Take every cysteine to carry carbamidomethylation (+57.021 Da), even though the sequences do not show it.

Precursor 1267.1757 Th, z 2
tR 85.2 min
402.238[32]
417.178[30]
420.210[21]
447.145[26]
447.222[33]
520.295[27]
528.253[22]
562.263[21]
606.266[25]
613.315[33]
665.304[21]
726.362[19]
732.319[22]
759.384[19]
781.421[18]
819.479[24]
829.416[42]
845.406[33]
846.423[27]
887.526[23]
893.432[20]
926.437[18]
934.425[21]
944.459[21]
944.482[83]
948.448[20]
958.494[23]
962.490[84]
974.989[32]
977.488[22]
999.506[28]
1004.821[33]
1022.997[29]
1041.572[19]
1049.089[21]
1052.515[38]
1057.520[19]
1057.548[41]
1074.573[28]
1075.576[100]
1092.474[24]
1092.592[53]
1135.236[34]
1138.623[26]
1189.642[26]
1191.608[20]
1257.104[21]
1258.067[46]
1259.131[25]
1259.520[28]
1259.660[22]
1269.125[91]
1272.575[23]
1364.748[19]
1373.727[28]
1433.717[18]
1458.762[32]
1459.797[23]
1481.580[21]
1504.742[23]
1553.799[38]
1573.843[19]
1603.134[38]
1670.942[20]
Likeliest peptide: YSVPDSTLVIPSSSTNAQLEAILK
ID confidence: fairly high
Could also be: none close
Modified residues: none
Chemical formula: C112H185N27O39
Calculated mass: 2532.3323 Da
Mass error: +1.8 ppm
Matched intensity: 28%
Bonds covered: 7 of 23
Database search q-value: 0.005
Order not fixed by the main ion series: Y1-V3, D5-L8, P11-S12, T15-K24
Peaks accounted for: y_14 (1458.762) | y_16 (1670.942) | y_21++ (1092.592) | b_4 (447.222) | b_9 (962.490) | b_10 (1075.576) | b_12 (1259.660) | b_14 (1433.717) | b_7-H2O (732.319) | b_8-H2O (845.406) | b_9-H2O (944.482) | b_10-H2O (1057.548)

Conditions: The sample was taken from Adineta vaga. Sample conditions: material: whole animal soluble protein extract. For digestion, trypsin was used. Spectra from timsTOF Pro.